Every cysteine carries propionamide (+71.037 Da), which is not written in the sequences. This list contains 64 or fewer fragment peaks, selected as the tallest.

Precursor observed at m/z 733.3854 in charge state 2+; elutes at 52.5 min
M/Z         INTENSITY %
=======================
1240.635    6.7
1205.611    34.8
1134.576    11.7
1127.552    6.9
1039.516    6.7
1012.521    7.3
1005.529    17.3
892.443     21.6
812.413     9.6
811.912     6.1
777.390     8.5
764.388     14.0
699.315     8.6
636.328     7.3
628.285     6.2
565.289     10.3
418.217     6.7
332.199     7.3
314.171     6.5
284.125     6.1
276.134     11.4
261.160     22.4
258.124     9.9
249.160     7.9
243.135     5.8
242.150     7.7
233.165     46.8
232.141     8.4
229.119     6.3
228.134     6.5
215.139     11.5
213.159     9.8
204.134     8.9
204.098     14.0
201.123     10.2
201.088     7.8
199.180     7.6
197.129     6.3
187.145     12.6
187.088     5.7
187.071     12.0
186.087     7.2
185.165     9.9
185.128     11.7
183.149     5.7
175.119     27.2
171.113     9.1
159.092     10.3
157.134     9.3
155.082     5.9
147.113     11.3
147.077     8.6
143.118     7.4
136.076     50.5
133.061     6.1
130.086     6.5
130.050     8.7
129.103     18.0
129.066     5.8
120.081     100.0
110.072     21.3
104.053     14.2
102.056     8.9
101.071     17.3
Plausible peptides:
- FIAELQQAFGWR 99%
Modified residues: none
Monoisotopic mass: 1464.7514 Da
Mass error: +3.3 ppm
Share of listed intensity explained: 52%
Bonds covered: 9 of 11
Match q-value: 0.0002
Annotation: 175.119 -> y1; 418.217 -> y3; 565.289 -> y4; 636.328 -> y5; 764.388 -> y6; 892.443 -> y7; 1005.529 -> y8; 1134.576 -> y9; 1205.611 -> y10; 261.160 -> b2; 332.199 -> b3; 233.165 -> a2; 157.134 -> int(IA-CO); 185.128 -> int(IA); 201.088 -> int(AE); 215.139 -> int(EL-CO); 242.150 -> int(LQ); 243.135 -> int(EL); 276.134 -> int(AFG); 314.171 -> int(IAE); 101.071 -> imm(Q); 102.056 -> imm(E); 120.081 -> imm(F); 159.092 -> imm(W)

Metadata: Digest: trypsin. The spectra were recorded on Q Exactive.